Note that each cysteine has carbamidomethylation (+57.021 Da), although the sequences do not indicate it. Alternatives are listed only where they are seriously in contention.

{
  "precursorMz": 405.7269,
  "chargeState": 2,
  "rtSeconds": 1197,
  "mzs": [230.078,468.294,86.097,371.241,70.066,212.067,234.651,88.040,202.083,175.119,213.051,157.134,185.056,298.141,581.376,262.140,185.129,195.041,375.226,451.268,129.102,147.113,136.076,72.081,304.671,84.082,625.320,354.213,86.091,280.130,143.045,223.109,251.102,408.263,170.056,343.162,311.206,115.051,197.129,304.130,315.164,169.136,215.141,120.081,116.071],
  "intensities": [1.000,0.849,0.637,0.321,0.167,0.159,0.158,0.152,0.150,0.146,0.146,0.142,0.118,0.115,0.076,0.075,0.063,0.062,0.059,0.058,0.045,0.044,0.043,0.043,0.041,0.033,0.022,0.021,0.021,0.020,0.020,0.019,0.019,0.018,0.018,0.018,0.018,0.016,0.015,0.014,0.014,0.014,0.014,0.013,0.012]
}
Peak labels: 175.119 is y1; 371.241 is y3; 468.294 is y4; 234.651 is y4^2; 581.376 is y5; 230.078 is b2; 343.162 is b3; 354.213 is y3-17; 451.268 is y4-17; 212.067 is b2-18; 213.051 is b2-17; 88.040 is a1; 202.083 is a2; 315.164 is a3; 169.136 is PV-28 internal; 197.129 is PV internal; 70.066 is immonium P; 72.081 is immonium V; 86.097 is immonium L/I
Proposed peptides:
* DNLPPVR [98%]
PTMs: none
Theoretical neutral mass: 809.4396 Da
Precursor error: -0.4 ppm
Matched intensity: 79%
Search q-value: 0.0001
Taxon: Homo sapiens
Measured neutral mass: 809.439 Da
Residues whose order the peaks leave open: D1-N2, P5-V6

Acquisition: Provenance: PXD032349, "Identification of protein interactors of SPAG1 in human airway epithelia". The analysed material came from Homo sapiens. The digest was prepared with trypsin. MS2 spectra: HCD, acquired on Q Exactive HF.